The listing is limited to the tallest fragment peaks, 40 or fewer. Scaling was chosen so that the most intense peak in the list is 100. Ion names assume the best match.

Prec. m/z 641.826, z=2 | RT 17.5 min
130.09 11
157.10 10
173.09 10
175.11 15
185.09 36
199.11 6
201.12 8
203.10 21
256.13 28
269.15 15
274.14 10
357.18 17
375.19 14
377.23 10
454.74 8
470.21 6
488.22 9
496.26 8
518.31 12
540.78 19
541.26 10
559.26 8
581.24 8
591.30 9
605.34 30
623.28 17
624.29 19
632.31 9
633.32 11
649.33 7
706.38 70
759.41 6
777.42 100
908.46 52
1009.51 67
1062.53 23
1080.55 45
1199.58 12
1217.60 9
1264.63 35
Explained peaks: 130.09: y1-NH3; 173.09: int(TA); 175.11: a2; 185.09: b2-H2O; 203.10: b2; 256.13: b3-H2O; 274.14: b3; 357.18: b4-H2O; 375.19: b4; 454.74: y9^2; 488.22: b5-H2O; 496.26: y10-H2O^2; 518.31: y5; 540.78: y11^2; 559.26: b6-H2O; 591.30: y12^2; 605.34: y6; 633.32: parent-NH3^2; 706.38: y7; 759.41: y8-H2O; 777.42: y8; 908.46: y9; 1009.51: y10; 1062.53: y11-H2O; 1080.55: y11
ID: TTATMATSGSARK 99%
Theoretical neutral mass: 1281.6347 Da
Backbone bonds with an ion: 8 of 12
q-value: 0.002
From protein: Eukaryotic initiation factor 4A-III (EIF4A3, P38919)
Species: Homo sapiens
Precursor neutral mass: 1281.637 Da

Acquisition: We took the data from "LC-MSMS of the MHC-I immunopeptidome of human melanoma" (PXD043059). The sample under study is from Homo sapiens. Experimental condition: extract: MHC class I immunoprecipitated peptides. Undigested sample; no protease applied. Instrument used: orbitrap.